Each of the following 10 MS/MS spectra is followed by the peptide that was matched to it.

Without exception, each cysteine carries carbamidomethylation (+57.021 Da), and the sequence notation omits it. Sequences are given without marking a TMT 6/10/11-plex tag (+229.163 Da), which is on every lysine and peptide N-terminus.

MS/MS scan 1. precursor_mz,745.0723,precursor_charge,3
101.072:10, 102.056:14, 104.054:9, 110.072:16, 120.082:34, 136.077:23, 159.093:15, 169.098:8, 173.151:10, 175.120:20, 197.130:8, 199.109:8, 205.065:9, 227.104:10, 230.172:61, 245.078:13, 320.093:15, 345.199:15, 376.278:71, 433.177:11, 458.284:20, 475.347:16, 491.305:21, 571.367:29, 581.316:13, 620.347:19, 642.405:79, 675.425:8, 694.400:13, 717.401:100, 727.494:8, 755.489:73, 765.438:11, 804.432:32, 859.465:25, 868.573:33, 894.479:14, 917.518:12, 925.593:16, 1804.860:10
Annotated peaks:
y1 376.278
y2 491.305
y3 620.347
y4 717.401
y5 804.432
y6 917.518
b1 345.199
b2 458.284
b3 571.367
b4 642.405
b5 755.489
b6 868.573
b7 925.593
a5 727.494
internal PE-CO 199.109
internal GM(ox) 205.065
internal PE 227.104
internal DE 245.078
internal GM(ox)D 320.093
internal LGM(ox)D 433.177
Imm-E 102.056
Imm-M 104.054
whole tag 230.172
Candidates, best first: {"DIIAILGM(ox)DELSPEDK": "99%"}

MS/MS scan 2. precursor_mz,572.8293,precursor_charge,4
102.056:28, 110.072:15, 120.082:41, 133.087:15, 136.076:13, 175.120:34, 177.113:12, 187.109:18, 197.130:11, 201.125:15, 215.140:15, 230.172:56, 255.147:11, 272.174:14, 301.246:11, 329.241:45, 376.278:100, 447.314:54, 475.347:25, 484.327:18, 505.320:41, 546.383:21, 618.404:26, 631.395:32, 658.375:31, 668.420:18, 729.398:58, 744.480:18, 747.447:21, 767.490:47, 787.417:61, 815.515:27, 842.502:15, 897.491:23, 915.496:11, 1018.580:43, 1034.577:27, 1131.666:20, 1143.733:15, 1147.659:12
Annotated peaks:
y1 376.278
y2 505.320
y3 618.404
y4 747.447
b1 329.241
b5 729.398
b7 915.496
b7-H2O 897.491
a1 301.246
Imm-E 102.056
whole tag 230.172
Candidates, best first: {"VPTSDVSVVDLTVELEK": "90%"}

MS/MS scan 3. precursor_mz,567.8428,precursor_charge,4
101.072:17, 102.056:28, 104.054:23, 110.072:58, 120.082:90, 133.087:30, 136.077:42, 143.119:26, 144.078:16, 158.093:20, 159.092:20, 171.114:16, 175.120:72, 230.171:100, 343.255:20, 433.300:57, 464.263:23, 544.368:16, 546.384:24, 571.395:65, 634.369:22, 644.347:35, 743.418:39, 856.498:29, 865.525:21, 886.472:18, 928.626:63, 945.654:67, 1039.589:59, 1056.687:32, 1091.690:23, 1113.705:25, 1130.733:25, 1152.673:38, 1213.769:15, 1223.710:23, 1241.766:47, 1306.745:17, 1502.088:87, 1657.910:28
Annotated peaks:
y1 175.120
y5 571.395
b4 928.626
b5 1056.687
b6 1113.705
b7 1241.766
y1-NH3 158.093
a7 1213.769
Imm-Q 101.072
whole tag 230.171
Candidates, best first: {"KLLDQGQAGDNVGLLLR": "90%"}

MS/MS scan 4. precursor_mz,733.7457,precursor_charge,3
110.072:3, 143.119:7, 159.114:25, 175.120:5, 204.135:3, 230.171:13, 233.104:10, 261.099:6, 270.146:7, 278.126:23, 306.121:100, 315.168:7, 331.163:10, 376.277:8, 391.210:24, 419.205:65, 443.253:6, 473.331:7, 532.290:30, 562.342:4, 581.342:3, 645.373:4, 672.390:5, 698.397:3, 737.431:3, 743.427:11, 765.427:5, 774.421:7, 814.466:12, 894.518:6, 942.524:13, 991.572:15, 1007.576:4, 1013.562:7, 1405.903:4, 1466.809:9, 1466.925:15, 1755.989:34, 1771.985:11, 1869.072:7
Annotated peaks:
y1 376.277
y3 562.342
b6 672.390
b7 743.427
b8 814.466
b10 942.524
b11 1013.562
whole tag 230.171
Candidates, best first: {"AAAGTAAAAGAAAAVTPNGEK": "90%"}

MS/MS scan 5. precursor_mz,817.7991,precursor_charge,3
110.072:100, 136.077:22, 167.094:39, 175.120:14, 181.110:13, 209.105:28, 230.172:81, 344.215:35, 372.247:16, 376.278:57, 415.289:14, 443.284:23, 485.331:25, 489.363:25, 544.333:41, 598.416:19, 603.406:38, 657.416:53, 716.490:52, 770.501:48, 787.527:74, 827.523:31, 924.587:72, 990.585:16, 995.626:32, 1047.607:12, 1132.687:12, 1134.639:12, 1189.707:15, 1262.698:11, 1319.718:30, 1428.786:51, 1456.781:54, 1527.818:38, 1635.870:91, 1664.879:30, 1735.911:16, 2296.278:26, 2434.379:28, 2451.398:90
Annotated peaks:
y1 376.278
y2 489.363
y3 603.406
y4 716.490
y5 787.527
y6 924.587
y7 995.626
y8 1132.687
y9 1189.707
b1 344.215
b2 443.284
b3 544.333
b4 657.416
b5 770.501
b6 827.523
b7 990.585
b8 1047.607
b9 1134.639
b10 1262.698
b11 1319.718
b12 1456.781
b13 1527.818
b14 1664.879
b15 1735.911
a2 415.289
a12 1428.786
precursor 2451.398
internal HA-CO 181.110
internal HA 209.105
Imm-H 110.072
Imm-Y 136.077
whole tag 230.172
Candidates, best first: {"NVTIIGYGSQGHAHALNLK": "99%"}

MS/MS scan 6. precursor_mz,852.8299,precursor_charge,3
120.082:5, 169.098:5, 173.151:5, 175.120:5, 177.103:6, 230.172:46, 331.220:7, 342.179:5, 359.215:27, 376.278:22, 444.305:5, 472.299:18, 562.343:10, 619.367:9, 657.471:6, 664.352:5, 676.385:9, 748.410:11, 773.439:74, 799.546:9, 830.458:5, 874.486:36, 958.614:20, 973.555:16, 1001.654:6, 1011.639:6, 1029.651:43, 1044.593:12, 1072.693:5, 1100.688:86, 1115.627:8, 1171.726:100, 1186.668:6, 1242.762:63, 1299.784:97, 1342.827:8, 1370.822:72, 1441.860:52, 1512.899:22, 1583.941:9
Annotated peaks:
y1 376.278
y3 562.343
y4 676.385
y5 773.439
y6 874.486
y7 973.555
y8 1044.593
y9 1115.627
y10 1186.668
b6 958.614
b7 1029.651
b8 1100.688
b9 1171.726
b10 1242.762
b11 1299.784
b12 1370.822
b13 1441.860
b14 1512.899
b15 1583.941
b7-H2O 1011.639
a7 1001.654
a8 1072.693
a12 1342.827
whole tag 230.172
Candidates, best first: {"KAAAGTAAAAGAAAAVTPNGEK": "99%"}

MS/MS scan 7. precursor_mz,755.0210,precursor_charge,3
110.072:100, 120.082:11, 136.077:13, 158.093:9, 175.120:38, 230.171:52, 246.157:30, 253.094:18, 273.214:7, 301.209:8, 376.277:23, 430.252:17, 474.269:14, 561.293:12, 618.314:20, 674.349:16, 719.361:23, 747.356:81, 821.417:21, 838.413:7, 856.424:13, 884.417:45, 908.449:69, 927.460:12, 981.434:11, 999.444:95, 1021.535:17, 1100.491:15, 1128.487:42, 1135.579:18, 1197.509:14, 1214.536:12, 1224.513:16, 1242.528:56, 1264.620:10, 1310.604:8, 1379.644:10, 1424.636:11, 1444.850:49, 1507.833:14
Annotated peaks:
y1 175.120
y2 246.157
y4 474.269
y6 674.349
y7 821.417
y8 908.449
y9 1021.535
y10 1135.579
y11 1264.620
y12 1379.644
b1 301.209
b2 430.252
b3 561.293
b4 618.314
b5 747.356
b6 884.417
b7 999.444
b8 1128.487
b9 1242.528
y1-NH3 158.093
b7-H2O 981.434
b9-H2O 1224.513
b11-H2O 1424.636
a1 273.214
a5 719.361
a6 856.424
a8 1100.491
a9 1214.536
internal HD 253.094
Imm-H 110.072
Imm-F 120.082
whole tag 230.171
Candidates, best first: {"AEMGEHDENISFAEVEAR": "99%"}

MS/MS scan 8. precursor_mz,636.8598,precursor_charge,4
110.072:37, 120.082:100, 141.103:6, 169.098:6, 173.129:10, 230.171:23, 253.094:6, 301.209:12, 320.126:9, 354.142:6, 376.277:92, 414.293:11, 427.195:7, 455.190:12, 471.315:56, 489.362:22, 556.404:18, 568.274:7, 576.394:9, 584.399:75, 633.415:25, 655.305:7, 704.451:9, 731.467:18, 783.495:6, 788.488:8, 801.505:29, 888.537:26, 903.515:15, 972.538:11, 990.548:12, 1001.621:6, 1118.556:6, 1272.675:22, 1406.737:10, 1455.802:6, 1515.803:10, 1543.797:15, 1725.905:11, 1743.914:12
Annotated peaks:
y1 376.277
y2 489.362
y3 576.394
y4 633.415
y5 704.451
y6 801.505
y7 888.537
y8 1001.621
y12 1455.802
b1 301.209
b2 414.293
b3 471.315
b4 584.399
b5 731.467
b6 788.488
b7 903.515
b8 990.548
b12 1406.737
b13 1543.797
b15 1743.914
y6-H2O 783.495
b8-H2O 972.538
b15-H2O 1725.905
a4 556.404
a13 1515.803
internal PA-CO 141.103
internal PA 169.098
internal DH 253.094
internal FGD 320.126
internal TDH 354.142
internal TTDH 455.190
Imm-H 110.072
Imm-F 120.082
whole tag 230.171
Candidates, best first: {"ALGIFGDSVTTDHISPAGSIK": "99%"}

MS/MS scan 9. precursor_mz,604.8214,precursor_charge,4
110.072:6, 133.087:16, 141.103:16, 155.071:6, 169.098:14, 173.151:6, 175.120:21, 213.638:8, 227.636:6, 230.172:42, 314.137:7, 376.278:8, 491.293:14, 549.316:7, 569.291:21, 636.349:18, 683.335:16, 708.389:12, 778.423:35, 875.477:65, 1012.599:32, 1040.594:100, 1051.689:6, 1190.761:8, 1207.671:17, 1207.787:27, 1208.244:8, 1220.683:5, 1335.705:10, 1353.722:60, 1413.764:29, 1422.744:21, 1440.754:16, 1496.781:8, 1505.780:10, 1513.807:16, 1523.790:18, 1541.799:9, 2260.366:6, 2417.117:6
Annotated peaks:
y1 175.120
y4 549.316
y5 636.349
y7 778.423
y8 875.477
b2++ 227.636
b3 569.291
b4 683.335
b5 1040.594
b8 1353.722
b9 1440.754
b10 1541.799
b7-H2O 1220.683
b8-H2O 1335.705
b9-H2O 1422.744
b10-H2O 1523.790
a5 1012.599
a10 1513.807
internal PA-CO 141.103
internal PA 169.098
internal PTD 314.137
Imm-H 110.072
whole tag 230.172
Candidates, best first: {"SHDNKPTDSTPAASNFLR": "99%"}

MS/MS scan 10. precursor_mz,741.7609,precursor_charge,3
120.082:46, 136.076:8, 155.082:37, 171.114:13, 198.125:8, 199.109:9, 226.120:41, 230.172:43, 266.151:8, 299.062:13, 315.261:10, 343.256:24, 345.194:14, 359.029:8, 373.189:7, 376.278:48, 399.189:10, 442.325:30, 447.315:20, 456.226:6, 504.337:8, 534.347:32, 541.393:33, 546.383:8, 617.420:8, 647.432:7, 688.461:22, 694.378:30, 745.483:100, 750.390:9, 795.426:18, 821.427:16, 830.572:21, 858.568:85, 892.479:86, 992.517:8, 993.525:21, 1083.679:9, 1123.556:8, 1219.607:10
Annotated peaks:
y1 376.278
y2 447.315
y3 534.347
y4 694.378
y5 795.426
y6 892.479
y7 993.525
b1 343.256
b2 442.325
b3 541.393
b4 688.461
b5 745.483
b6 858.568
b9 1083.679
a1 315.261
a6 830.572
internal PG 155.082
internal GL 171.114
internal TP 199.109
internal PGA 226.120
internal PGAF 373.189
Imm-F 120.082
whole tag 230.172
Candidates, best first: {"IVVFGLPGAFTPTCSAK": "99%"}

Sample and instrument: Sampled organism(s): Cupriavidus necator H16. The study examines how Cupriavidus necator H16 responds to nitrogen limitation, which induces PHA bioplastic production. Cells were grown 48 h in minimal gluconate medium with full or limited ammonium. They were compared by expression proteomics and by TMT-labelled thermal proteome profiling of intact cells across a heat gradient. The protease here was trypsin. Spectra from Q Exactive. Note that fragments of known charge are reported as if singly charged.